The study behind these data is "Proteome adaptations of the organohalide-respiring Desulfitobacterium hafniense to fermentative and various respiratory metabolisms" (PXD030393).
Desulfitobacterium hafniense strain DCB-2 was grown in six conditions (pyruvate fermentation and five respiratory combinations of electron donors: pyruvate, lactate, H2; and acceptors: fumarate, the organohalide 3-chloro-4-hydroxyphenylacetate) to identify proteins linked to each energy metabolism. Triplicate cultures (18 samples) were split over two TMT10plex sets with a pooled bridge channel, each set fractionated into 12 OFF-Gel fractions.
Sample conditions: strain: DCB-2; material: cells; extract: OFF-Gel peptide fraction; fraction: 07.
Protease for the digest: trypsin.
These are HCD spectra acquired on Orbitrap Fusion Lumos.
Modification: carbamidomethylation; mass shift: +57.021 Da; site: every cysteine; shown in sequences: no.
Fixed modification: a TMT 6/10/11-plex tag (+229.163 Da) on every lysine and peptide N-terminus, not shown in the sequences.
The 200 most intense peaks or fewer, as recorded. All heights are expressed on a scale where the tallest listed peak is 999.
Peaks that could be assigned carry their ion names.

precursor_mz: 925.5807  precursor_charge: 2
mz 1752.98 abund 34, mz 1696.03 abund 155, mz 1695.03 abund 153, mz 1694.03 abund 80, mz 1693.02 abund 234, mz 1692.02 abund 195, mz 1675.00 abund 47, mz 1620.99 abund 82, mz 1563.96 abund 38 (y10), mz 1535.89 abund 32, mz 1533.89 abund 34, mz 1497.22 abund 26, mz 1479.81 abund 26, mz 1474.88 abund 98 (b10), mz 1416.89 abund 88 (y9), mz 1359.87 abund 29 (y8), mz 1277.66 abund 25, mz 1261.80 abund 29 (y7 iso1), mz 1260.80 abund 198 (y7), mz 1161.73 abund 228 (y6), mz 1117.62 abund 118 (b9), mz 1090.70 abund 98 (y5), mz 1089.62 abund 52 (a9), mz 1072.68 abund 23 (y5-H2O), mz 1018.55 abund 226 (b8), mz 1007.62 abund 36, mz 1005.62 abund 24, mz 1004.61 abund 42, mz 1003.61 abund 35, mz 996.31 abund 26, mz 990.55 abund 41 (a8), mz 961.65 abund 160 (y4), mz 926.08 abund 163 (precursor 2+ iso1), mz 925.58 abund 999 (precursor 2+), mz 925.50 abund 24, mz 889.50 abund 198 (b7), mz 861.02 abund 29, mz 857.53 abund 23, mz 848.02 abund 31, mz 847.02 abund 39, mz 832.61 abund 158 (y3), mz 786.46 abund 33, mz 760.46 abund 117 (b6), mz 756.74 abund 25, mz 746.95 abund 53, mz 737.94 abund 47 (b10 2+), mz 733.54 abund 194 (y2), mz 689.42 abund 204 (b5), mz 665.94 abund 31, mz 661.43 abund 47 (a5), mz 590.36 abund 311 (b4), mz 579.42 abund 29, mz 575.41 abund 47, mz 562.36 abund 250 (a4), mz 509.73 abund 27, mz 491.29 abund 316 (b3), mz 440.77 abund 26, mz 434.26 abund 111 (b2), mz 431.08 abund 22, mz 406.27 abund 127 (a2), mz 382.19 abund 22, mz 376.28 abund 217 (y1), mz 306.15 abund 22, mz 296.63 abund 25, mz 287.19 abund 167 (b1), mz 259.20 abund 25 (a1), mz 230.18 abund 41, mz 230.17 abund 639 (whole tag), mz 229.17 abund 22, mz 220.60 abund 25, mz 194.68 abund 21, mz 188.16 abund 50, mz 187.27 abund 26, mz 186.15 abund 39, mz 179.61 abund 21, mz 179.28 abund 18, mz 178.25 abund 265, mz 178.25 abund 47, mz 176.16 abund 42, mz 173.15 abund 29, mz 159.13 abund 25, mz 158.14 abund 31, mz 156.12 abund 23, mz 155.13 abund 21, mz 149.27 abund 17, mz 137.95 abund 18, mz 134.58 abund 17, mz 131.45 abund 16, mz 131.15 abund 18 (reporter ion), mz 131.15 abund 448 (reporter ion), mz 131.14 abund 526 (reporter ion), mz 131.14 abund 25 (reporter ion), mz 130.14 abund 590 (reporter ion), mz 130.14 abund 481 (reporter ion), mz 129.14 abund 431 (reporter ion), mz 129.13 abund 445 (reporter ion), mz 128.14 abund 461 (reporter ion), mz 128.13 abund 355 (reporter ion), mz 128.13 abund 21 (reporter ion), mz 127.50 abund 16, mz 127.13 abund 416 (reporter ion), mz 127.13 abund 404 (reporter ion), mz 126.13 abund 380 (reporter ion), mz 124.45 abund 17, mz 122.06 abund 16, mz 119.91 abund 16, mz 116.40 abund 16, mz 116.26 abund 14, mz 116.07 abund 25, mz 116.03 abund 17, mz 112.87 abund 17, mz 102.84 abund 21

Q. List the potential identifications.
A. GFGVVAEEVKK [almost certain]

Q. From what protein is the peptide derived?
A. Methyl-accepting chemotaxis sensory transducer (Dhaf_4393, B8FVJ6), residues 302 to 312.

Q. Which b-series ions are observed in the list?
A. b1, b2, b3, b4, b5, b6, b7, b8, b9 and b10.

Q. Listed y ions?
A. y1, y2, y3, y4, y5, y6, y7, y8, y9 and y10.